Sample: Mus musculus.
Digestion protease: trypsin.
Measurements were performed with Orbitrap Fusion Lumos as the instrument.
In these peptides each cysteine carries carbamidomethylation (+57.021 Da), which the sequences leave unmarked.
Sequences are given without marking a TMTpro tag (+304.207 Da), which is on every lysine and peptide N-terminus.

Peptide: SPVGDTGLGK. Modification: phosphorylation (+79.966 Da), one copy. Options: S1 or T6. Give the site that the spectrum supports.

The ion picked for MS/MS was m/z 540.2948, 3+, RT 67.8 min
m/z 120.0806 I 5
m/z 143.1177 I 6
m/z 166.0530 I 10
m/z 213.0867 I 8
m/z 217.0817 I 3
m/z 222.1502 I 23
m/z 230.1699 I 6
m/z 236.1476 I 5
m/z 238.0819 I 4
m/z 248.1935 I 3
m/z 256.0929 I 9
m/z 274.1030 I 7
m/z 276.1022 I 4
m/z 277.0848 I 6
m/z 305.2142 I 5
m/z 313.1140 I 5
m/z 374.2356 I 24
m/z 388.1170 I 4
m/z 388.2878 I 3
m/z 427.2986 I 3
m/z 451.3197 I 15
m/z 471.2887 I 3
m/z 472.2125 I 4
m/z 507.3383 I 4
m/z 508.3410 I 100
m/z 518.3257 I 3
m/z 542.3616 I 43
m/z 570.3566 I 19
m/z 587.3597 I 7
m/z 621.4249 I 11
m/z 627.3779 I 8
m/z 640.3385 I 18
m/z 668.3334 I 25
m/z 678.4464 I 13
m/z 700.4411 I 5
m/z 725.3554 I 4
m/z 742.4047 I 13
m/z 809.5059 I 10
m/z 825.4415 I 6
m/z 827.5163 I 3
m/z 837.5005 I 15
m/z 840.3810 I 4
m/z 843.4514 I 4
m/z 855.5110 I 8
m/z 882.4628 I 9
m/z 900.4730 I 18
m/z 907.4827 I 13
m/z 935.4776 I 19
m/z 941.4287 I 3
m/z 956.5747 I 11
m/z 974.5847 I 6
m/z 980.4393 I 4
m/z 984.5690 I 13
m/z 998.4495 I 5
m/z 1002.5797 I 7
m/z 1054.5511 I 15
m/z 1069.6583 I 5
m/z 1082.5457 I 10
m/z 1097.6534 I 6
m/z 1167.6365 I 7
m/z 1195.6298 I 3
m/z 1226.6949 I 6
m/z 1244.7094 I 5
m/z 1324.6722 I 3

Fits S1, not T6: b3 at 668.3334, b4 at 725.3554 and b5 at 840.3810. It sits on S1: S(ph)PVGDTGLGK.

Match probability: 0.99
Explained peaks:
mz,ion
217.0817,internal DT
256.0929,internal GDT-H2O
274.1030,internal GDT
305.2142,whole tag
451.3197,y1
471.2887,b2-H3PO4
472.2125,b1
508.3410,y2
570.3566,b3-H3PO4
621.4249,y3
627.3779,b4-H3PO4
640.3385,a3
668.3334,b3
678.4464,y4
725.3554,b4
742.4047,b5-H3PO4
840.3810,b5
843.4514,b6-H3PO4
900.4730,b7-H3PO4
941.4287,b6
980.4393,b7-H2O
998.4495,b7